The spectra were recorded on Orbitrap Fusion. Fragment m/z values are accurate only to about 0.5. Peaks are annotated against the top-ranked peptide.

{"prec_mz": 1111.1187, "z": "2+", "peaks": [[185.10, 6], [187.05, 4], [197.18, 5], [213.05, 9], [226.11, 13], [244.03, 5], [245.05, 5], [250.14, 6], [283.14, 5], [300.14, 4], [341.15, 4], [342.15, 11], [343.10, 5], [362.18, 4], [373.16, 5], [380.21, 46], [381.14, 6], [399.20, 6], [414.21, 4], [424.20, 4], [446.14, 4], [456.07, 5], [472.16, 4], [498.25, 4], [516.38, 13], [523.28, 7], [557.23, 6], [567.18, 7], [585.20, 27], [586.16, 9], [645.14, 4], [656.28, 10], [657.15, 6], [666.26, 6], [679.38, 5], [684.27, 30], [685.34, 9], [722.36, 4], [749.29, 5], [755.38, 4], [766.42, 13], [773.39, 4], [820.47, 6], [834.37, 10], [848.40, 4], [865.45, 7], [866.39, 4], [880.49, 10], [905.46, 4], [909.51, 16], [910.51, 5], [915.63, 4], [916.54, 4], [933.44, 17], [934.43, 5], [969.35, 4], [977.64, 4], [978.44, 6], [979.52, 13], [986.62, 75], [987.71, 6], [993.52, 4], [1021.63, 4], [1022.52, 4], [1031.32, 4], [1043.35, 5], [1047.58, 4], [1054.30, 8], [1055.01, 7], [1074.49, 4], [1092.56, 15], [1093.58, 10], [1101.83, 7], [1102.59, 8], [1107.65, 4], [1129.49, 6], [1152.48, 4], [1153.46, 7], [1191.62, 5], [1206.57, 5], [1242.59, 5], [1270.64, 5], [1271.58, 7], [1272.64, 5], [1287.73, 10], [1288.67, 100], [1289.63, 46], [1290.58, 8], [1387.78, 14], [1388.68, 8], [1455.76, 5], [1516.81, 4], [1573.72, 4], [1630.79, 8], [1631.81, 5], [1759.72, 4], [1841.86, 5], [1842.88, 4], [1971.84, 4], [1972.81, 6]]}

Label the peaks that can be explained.
283.14 y2; 380.21 y3; 516.38 y4; 679.38 y5; 766.42 y6; 865.45 y7; 979.52 y8; 1092.56 y9; 1191.62 y10; 1288.67 y11; 1387.78 y12; 1516.81 y13; 1630.79 y15; 880.49 y16(2+); 986.62 y18(2+); 250.14 b2; 834.37 b8; 933.44 b9; 1129.49 b11; 1242.59 b12; 1455.76 b14; 1841.86 b17; 362.18 y3-H2O; 498.25 y4-H2O; 749.29 y6-NH3; 848.40 y7-NH3; 1270.64 y11-H2O; 916.54 b9-NH3; 905.46 a9; 381.14 y3 M+1; 866.39 y7 M+1; 934.43 b9 M+1; 1093.58 y9 M+1; 1289.63 y11 M+1; 1388.68 y12 M+1; 1631.81 y15 M+1; 1842.88 b17 M+1

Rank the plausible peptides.
LK[+8.0142]PDEGGEVPVLNVSYK[+8.0142]PQK[+8.0142]
Estimated probability: 99%

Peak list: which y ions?
y2, y3, y4, y5, y6, y7, y8, y9, y10, y11, y12, y13, y15, y16 and y18.